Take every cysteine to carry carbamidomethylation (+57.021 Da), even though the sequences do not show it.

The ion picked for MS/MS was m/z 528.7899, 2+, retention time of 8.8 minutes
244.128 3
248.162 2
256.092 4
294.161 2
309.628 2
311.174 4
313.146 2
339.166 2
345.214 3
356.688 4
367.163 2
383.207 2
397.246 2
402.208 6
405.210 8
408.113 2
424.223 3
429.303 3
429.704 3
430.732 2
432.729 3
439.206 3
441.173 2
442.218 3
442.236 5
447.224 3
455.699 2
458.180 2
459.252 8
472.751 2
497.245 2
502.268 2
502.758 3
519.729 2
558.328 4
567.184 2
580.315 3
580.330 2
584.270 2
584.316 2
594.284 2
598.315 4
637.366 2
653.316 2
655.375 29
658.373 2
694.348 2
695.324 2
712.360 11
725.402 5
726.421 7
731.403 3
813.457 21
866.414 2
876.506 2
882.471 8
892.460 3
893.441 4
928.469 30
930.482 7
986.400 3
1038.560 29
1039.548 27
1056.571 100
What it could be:
  KN(+0.98)SAPVNPTK [99%]
Mods: deamidation on N2 | Elemental formula: C45H77N13O16 | Precursor mass error: +3.9 ppm | Share of listed intensity explained: 61% | Bond coverage: 8 of 9 | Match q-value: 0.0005
Ion assignments:
b2: 244.128
y2: 248.162
b3-18: 313.146
y3: 345.214
b7(2+): 356.688
b8(2+): 405.210
y4-17: 442.236
b9-17(2+): 447.224
y4: 459.252
y5: 558.328
b6-18: 580.315
b6: 598.315
y6-18: 637.366
y6: 655.375
b7-18: 694.348
b7-17: 695.324
b7: 712.360
y7: 726.421
y8: 813.457
b9-18: 892.460
b9-17: 893.441
y9: 928.469
parent: 1056.571

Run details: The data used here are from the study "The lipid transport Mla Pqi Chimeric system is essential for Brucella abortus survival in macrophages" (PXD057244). Species: Brucella abortus. Conditions of this sample: material: cell lysate; extract: Strep-tag affinity pull-down of MpcA (MagStrep XT beads). The peptides come from proteins digested with trypsin. These spectra were measured on timsTOF Pro.